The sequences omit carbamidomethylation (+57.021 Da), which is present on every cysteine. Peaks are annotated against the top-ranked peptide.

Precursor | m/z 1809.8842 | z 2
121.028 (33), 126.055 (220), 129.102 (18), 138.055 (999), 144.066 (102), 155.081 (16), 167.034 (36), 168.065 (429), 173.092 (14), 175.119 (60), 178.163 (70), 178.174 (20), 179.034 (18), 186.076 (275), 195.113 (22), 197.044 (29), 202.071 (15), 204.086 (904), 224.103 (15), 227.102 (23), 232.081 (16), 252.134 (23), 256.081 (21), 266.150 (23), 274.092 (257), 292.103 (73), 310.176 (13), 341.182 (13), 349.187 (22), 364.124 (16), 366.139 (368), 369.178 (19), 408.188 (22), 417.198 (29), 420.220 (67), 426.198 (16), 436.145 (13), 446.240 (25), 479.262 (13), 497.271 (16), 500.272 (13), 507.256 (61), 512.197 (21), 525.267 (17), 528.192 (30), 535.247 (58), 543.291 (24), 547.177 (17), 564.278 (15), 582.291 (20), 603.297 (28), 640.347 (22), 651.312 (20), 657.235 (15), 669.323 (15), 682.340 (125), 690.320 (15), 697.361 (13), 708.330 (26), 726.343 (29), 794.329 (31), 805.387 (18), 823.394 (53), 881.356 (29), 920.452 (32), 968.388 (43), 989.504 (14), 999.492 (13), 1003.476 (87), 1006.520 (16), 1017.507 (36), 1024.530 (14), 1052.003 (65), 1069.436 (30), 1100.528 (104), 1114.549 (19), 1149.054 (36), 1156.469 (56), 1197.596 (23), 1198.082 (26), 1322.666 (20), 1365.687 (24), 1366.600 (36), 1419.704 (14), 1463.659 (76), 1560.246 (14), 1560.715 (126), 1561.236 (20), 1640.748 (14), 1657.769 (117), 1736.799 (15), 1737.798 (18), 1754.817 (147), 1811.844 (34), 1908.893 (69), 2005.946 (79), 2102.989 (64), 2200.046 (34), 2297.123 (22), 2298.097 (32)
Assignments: 175.119 (y1), 420.220 (y4), 535.247 (y5), 794.329 (y8), 881.356 (y9), 968.388 (y10), 1069.436 (y11), 1156.469 (y12), 1366.600 (y14), 1463.659 (y15), 1560.715 (y16), 1657.769 (y17), 1754.817 (y18), 1811.844 (y19), 1908.893 (y20), 2005.946 (y21), 1003.476 (y21++), 2102.989 (y22), 1052.003 (y22++), 2200.046 (y23), 1100.528 (y23++), 2297.123 (y24), 1149.054 (y24++), 1560.246 (y34++), 500.272 (b5), 1024.530 (b11), 1322.666 (b15), 1419.704 (b16), 1640.748 (y17-NH3), 1736.799 (y18-H2O), 1737.798 (y18-NH3), 369.178 (b4-H2O), 1006.520 (b11-H2O), 252.134 (internal GPP), 341.182 (internal GPSV), 349.187 (internal GPPP), 426.198 (internal PSGPS), 446.240 (internal PPPPG), 525.267 (internal PSGPSV), 543.291 (internal PPPPPG)
Peptide candidates:
1) ELSGLPSGPSVGSGPPPPPPGPPPPPISTSSGSDDSASR (prob. 99%)
Molecular formula: C156H244N42O57; Calculated monoisotopic mass: 3617.7485 Da; Precursor mass error: +1.5 ppm; Cleavages seen: 21 of 38; Residues the ladder does not order: E1-L5, P6-V11, G12-P15, P26-I27, G32-D34, S36-S38

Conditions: Sample details: organism: Mus musculus; material: brain; treatment: untreated; extract: C18 desalting, MAX then HILIC glycopeptide enrichment. The protease used was trypsin. Spectra from Orbitrap Fusion Lumos, fragmentation method HCD.